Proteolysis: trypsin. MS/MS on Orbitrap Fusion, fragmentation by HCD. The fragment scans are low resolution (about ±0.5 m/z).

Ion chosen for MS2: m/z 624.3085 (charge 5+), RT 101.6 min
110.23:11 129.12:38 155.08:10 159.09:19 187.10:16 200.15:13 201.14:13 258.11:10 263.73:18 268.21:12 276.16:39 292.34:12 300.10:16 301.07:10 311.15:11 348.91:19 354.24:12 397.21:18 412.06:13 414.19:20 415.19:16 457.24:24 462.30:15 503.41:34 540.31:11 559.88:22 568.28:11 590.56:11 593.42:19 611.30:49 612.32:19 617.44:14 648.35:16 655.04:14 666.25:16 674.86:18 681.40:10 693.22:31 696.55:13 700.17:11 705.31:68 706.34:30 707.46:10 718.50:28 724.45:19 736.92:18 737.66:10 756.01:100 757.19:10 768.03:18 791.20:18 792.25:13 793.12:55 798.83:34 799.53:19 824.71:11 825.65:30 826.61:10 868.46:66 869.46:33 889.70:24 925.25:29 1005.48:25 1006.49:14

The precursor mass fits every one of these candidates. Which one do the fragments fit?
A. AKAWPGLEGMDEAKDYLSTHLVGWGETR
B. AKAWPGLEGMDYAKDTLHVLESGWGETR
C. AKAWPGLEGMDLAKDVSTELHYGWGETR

The peptide is AKAWPGLEGMDLAKDVSTELHYGWGETR (C). Matched b and y ions stand at 14 for A, 14 for B and 27 for C.

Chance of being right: 99%
Marked peaks: 756.01 -> y20^3+, 705.31 -> y6, 868.46 -> y7, 611.30 -> b6, 276.16 -> y2, 503.41 -> y8^2+, 798.83 -> y21^3+, 869.46 -> y7 M+1, 693.22 -> y18^3+, 706.34 -> y6 M+1, 825.65 -> y14^2+, 925.25 -> y16^2+, 718.50 -> y12^2+, 1005.48 -> y8, 889.70 -> y15^2+, 457.24 -> b4, 559.88 -> y9^2+, 159.09 -> Imm-W, 724.45 -> b7, 612.32 -> b6 M+1, 674.86 -> y11^2+, 768.03 -> y13^2+, 648.35 -> y5, 462.30 -> y4, 1006.49 -> y8 M+1, 200.15 -> b2, 258.11 -> y2-H2O